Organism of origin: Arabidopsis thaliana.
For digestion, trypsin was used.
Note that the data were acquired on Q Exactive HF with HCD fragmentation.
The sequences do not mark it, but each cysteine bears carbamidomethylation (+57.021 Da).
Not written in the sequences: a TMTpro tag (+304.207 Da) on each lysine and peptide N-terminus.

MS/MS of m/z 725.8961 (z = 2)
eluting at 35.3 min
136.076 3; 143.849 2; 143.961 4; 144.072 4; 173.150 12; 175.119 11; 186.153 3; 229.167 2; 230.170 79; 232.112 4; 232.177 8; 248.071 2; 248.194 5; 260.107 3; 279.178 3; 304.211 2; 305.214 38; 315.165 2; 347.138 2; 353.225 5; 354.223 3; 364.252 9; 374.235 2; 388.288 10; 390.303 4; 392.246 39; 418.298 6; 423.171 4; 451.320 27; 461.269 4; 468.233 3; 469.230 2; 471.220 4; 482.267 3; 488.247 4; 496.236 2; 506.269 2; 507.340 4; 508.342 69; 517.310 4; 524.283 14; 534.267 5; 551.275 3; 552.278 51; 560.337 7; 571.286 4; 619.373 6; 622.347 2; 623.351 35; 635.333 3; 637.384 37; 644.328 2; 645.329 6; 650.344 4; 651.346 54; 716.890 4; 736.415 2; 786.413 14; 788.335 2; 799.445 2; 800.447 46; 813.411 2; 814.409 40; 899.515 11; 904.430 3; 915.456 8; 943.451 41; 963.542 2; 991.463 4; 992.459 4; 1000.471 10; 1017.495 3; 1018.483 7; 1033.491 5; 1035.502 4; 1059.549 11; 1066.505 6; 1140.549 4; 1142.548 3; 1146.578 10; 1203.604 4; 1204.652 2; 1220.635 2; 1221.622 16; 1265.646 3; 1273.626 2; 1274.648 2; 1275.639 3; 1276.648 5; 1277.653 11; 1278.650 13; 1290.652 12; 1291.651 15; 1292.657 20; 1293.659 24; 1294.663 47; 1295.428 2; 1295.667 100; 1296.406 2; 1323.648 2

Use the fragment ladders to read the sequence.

In neutral form, the 2+ precursor at m/z 725.8961 has a mass of 1449.778 Da.

y ladder as read from the C-terminus, with water plus a proton (19.018) as the base:
y1 451.320: +432.302 = K(+304.21)
y2 508.342: +57.022 = G
y3 637.384: +129.042 = E
y4 800.447: +163.063 = Y
y5 899.515: +99.068 = V
y6 1059.549: +160.034 = C(+57.02)
Whole peptide (MH+) minus the last y ion: 391.24 = S with the terminal +304.21

From a start of one proton (1.007), the b ions read from the N-terminal end:
b1 392.246: +391.239 = S with the terminal +304.21
b2 552.278: +160.032 = C(+57.02)
b3 651.346: +99.068 = V
b4 814.409: +163.063 = Y
b5 943.451: +129.042 = E
b6 1000.471: +57.020 = G
From the last b ion up to MH+ less water: 432.30 = K(+304.21)

The peptide assignment is SCVYEGK, for which the calculated mass is 1449.778 Da.

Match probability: 99%
Ion assignments: 136.08 is Y immonium, 232.11 is CV-CO internal, 260.11 is CV internal, 305.21 is whole tag, 364.25 is a1, 392.25 is b1, 423.17 is CVY internal, 451.32 is y1, 508.34 is y2, 524.28 is a2, 534.27 is b2-H2O, 552.28 is b2, 619.37 is y3-H2O, 623.35 is a3, 637.38 is y3, 651.35 is b3, 716.89 is p-H2O^2, 786.41 is a4, 800.45 is y4, 814.41 is b4, 899.52 is y5, 915.46 is a5, 943.45 is b5, 1000.47 is b6, 1059.55 is y6